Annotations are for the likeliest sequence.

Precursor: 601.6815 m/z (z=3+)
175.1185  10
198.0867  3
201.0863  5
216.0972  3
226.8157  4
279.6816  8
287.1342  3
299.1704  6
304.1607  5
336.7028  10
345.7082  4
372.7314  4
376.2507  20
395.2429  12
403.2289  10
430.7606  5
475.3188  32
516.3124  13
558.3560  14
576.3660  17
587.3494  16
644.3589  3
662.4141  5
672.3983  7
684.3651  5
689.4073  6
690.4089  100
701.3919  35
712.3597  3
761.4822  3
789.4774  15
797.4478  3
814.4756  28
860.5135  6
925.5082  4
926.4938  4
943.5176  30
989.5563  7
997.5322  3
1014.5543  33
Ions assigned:
175.1185,y1
198.0867,int TN-H2O
201.0863,int AE
216.0972,int TN
287.1342,y2-NH3
299.1704,int LNA
304.1607,y2
376.2507,b1
403.2289,y3
475.3188,b2
516.3124,y4
558.3560,b3-H2O
576.3660,b3
587.3494,y5
662.4141,a4
672.3983,b4-H2O
684.3651,y6-NH3
690.4089,b4
701.3919,y6
761.4822,a5
789.4774,b5
797.4478,y7-NH3
814.4756,y7
860.5135,b6
925.5082,y8-H2O
926.4938,y8-NH3
943.5176,y8
989.5563,b7
997.5322,y9-NH3
1014.5543,y9
Sequence: (+304.21)-AVTNVAELNALVER
Probability correct: 99%
Could also be: nothing close
Mods: a TMTpro tag on the N-terminus | Calculated monoisotopic mass: 1802.0223 Da | Error: +0.2 ppm | Explained intensity: 88% | Backbone bonds with an ion: 13 of 13 | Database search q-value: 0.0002 | Precursor neutral mass: 1802.023 Da | Order not fixed by the main ion series: none

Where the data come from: The digest was prepared with trypsin. The mass spectrometer used for acquisition was Orbitrap Fusion Lumos.